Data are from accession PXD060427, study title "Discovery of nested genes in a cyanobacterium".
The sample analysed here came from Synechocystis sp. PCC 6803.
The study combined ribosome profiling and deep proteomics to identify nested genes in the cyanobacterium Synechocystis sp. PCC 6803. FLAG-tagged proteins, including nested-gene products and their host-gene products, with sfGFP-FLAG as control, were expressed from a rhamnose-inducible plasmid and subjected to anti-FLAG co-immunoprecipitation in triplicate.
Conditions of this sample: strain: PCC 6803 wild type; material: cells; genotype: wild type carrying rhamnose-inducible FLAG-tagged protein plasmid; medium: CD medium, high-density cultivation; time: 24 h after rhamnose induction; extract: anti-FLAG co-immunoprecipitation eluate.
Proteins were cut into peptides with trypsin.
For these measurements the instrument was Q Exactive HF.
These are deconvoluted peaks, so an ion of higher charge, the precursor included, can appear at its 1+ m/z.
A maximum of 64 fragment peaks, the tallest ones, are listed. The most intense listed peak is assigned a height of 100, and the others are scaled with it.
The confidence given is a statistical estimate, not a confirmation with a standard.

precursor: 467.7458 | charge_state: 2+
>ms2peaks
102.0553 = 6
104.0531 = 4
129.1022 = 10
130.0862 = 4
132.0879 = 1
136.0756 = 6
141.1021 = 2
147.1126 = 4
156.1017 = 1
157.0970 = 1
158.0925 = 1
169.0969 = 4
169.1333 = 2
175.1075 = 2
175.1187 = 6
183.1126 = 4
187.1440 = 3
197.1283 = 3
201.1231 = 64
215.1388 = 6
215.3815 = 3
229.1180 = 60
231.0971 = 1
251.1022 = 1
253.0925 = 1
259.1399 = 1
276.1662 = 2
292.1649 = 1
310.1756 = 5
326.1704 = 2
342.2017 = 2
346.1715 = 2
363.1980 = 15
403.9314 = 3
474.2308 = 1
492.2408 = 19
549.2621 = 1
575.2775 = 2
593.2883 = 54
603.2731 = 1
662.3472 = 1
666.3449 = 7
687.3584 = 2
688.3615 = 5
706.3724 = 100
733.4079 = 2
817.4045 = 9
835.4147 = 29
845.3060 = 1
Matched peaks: y1+ +R = 175.1187, y2+ +T = 276.1662, y3+ +S = 363.1980, y4+ +E = 492.2408, y5+ +T = 593.2883, y6+ +L = 706.3724, y7+ +E = 835.4147, b2+ +VE = 229.1180, b3+ +L = 342.2017, y1-NH3+ = 158.0925, y2-NH3+ = 259.1399, y3-NH3+ = 346.1715, y4-H2O+ = 474.2308, y5-H2O+ = 575.2775, y6-H2O+ = 688.3615, y7-H2O+ = 817.4045, a2+ = 201.1231, internal LT-CO = 187.1440, internal LT-H2O = 197.1283, internal LT = 215.1388, internal TE = 231.0971, imm. E = 102.0553
Possible sequences:
1) VELTESTR (confidence 99%)
Theoretical neutral mass: 933.4767 Da
Precursor mass error: +0.3 ppm
Matched intensity: 84%
Backbone bonds with an ion: 7 of 7
Organism: Synechocystis sp.
Measured neutral mass: 933.477 Da